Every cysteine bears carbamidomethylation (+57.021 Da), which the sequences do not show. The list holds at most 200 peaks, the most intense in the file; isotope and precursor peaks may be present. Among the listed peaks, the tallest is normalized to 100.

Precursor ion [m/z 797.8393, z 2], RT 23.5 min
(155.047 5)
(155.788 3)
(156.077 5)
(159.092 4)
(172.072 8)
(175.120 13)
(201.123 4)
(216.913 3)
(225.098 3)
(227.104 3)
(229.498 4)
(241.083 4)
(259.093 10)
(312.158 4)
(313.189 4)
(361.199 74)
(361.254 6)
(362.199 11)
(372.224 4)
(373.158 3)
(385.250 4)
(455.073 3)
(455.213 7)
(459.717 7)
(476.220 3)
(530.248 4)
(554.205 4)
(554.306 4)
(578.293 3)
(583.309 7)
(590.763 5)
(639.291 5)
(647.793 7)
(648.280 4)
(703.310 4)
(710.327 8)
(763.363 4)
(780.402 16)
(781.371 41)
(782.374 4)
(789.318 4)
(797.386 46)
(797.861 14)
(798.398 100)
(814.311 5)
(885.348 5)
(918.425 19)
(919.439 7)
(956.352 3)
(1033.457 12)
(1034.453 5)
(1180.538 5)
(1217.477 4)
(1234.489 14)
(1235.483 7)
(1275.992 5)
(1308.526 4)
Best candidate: GNENFDHAAYDWR [very strong]
Modifications: none
Explained intensity: 49%
Bond coverage: 11 of 12
Precursor neutral mass: 1593.664 Da
Peak identities: {"175.120": "y1", "361.199": "y2", "476.220": "y3", "639.291": "y4", "710.327": "y5", "781.371": "y6", "918.425": "y7", "459.717": "y7^2+", "1033.457": "y8", "1180.538": "y9", "590.763": "y9^2+", "647.793": "y10^2+", "172.072": "b2", "814.311": "b7", "885.348": "b8", "1234.489": "b11", "763.363": "y6-H2O", "703.310": "y11-H2O^2+", "155.047": "b2-NH3", "1217.477": "b11-NH3", "789.318": "prec-NH3^2+", "159.092": "imm. W", "362.199": "y2 isotope", "782.374": "y6 isotope", "1034.453": "y8 isotope", "1235.483": "b11 isotope"}

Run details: Sample conditions: organism: Plasmodium falciparum; strain: NF54; extract: streptavidin pull-down of biotinylated proteins; method: nanoLC-MS/MS Orbitrap Exploris 480 DDA positive mode. The peptides result from digestion with trypsin. Fragmentation was done with HCD.